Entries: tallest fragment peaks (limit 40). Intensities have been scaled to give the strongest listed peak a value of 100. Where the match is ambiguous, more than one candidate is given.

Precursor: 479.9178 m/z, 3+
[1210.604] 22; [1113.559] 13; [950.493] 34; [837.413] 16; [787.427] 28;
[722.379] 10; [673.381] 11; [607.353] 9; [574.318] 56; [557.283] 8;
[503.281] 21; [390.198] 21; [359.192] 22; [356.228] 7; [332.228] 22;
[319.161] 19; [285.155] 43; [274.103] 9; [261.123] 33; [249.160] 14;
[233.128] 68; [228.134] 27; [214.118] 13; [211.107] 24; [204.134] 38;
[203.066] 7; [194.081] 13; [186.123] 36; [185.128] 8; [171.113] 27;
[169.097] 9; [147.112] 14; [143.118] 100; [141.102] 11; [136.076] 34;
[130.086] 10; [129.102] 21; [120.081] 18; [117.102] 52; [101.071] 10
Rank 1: VQPYLDDFQK(cam)K
ID confidence: medium
Labelled peaks:
950.493,y7
136.076,immonium Y
228.134,b2
211.107,b2-17
1210.604,y9
332.228,y2
129.102,y1-18
120.081,immonium F
837.413,y6
147.112,y1
1113.559,y8
130.086,y1-17
722.379,y5
101.071,immonium Q
607.353,y4
557.283,y8^2

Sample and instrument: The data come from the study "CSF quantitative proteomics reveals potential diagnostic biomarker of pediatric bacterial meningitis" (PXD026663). Material from Homo sapiens was analysed. Experimental condition: material: cerebrospinal fluid. Protease used: trypsin. Spectra from Q Exactive. Where isotope peaks gave a fragment's charge, it was converted to its singly charged m/z.